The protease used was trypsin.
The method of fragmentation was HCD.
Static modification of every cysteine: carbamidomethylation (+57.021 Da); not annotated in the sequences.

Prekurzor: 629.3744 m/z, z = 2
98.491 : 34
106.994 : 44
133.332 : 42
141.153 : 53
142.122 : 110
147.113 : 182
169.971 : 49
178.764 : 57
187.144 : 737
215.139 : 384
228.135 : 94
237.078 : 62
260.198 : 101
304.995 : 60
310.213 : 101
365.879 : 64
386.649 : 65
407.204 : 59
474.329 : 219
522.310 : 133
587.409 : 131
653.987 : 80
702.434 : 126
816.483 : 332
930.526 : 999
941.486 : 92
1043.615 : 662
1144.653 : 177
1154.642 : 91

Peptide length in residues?
Residue count: 11.

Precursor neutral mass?
The value is 1256.734 Da, the product of (m/z − 1.00728) and 2.

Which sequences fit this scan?
  LTINNDITLLK 99%

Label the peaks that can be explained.
147.113 = y1; 187.144 = a2; 215.139 = b2; 228.135 = internal IN; 260.198 = y2; 310.213 = b3-H2O; 474.329 = y4; 522.310 = y9++; 587.409 = y5; 702.434 = y6; 816.483 = y7; 930.526 = y8; 1043.615 = y9; 1144.653 = y10

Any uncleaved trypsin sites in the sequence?
It has none.

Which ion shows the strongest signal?
m/z 930.526 represents y8, namely the last 8 residues (NNDITLLK), charge 1+.

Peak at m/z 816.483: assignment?
The peak at m/z 816.483 comes from y7, that is, the last 7 residues (NDITLLK), charge 1+.

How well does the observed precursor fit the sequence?
The m/z calculates to 629.3743, so the error is +0.2 ppm.